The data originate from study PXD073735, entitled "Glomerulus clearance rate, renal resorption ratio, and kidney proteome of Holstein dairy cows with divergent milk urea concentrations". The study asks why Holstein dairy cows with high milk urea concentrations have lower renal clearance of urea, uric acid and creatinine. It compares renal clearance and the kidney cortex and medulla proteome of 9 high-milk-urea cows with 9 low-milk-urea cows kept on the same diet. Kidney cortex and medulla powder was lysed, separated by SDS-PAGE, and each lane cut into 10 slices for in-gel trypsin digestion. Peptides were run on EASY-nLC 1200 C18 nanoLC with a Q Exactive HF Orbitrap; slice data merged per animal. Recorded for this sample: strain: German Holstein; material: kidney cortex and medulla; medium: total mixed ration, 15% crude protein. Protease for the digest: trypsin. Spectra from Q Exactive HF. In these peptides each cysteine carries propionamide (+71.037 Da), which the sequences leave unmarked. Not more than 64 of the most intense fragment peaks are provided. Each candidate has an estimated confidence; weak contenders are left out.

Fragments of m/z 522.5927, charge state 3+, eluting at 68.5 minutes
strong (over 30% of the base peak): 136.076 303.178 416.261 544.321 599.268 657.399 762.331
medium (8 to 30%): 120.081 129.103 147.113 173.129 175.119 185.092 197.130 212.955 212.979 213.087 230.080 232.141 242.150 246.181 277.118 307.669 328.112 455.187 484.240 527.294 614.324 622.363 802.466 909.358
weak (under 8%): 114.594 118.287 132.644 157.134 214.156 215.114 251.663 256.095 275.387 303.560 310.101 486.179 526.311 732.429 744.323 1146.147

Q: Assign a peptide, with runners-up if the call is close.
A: DPDTGLYM(ox)LQLAGR
ID confidence: 0.99

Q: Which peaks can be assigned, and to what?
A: 416.261 = y4 | 762.331 = b7 | 544.321 = y5 | 136.076 = immonium Y | 657.399 = y6 | 303.178 = y3 | 599.268 = b6 | 527.294 = y5-NH3 | 175.119 = y1 | 909.358 = b8 | 232.141 = y2 | 185.092 = a2 | 213.087 = b2 | 242.150 = internal LQ | 328.112 = b3 | 484.240 = internal PDTGL | 744.323 = b7-H2O | 310.101 = b3-H2O | 215.114 = y2-NH3 | 486.179 = b5 | 214.156 = internal LQ-CO

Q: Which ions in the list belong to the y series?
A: y1, y2, y3, y4, y5 and y6.

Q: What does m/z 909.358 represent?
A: m/z 909.358 is identified as b8, representing the first 8 residues (DPDTGLYM), charge 1+.

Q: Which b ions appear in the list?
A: b2, b3, b5, b6, b7 and b8.

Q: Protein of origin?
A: Epiplakin 1 (EPPK1, A0A3Q1LMV9), residues 2405 to 2418.